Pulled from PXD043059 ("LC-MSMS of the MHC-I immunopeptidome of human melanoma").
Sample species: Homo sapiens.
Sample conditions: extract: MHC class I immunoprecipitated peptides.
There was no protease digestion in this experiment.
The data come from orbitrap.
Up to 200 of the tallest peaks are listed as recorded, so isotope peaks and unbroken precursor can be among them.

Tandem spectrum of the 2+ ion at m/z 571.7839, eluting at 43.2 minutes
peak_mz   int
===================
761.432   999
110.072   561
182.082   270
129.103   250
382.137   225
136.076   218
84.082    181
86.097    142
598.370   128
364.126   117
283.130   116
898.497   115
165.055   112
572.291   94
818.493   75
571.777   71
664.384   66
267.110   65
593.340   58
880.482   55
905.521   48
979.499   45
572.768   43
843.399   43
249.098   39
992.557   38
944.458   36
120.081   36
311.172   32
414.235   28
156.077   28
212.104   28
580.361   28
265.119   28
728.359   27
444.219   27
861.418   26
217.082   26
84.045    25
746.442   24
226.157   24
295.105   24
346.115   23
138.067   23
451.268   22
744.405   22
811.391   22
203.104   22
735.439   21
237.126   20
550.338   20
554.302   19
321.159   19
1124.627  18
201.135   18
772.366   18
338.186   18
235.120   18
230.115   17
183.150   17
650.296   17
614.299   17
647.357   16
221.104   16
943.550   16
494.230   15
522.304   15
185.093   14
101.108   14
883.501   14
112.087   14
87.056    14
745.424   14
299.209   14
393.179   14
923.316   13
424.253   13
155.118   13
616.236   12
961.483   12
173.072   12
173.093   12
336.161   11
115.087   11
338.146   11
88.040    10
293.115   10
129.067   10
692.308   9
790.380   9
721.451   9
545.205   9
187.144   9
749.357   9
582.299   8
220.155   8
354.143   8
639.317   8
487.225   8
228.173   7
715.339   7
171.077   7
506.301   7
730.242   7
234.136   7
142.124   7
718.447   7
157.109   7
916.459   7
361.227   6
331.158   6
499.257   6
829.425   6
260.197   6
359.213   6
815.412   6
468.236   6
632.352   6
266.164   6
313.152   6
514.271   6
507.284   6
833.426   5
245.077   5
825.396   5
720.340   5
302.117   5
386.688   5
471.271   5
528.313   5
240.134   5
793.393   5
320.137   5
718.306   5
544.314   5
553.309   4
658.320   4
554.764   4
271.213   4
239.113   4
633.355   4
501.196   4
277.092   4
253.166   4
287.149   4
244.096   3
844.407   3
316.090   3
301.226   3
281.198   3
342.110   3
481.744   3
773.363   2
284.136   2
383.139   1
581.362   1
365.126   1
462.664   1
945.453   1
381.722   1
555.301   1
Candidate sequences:
1. DEHPNVIRY (99%)
Mods: none
Calculated mass: 1141.5516 Da
Intensity explained: 57%
Backbone bonds with an ion: 8 of 8
Species: Homo sapiens
Neutral mass: 1141.553 Da
Residues the ladder does not order: none
Peak labels: y6 (761.432), imm(H) (110.072), y1 (182.082), b3 (382.137), imm(Y) (136.076), imm(L/I) (86.097), b3-H2O (364.126), y7 (898.497), y5 (664.384), EH internal (267.110), EH-H2O internal (249.098), b8-NH3 (944.458), PNV internal (311.172), PN internal (212.104), PNVIR internal (580.361), a2 (217.082), imm(E-H2O) (84.045), y3 (451.268), y6-NH3 (744.405), y4 (550.338), y2-NH3 (321.159), y2 (338.186), HP internal (235.120), y5-NH3 (647.357), imm(R-NH3) (112.087), imm(N) (87.056), PNVI internal (424.253), b8 (961.483), b6-NH3++ (338.146), a1 (88.040), b6 (692.308), a3 (354.143), y8++ (514.271), b2 (245.077), EH-CO internal (239.113), b3 M+1 (383.139), PNVIR internal M+1 (581.362), b3-H2O M+1 (365.126), b8-NH3 M+1 (945.453)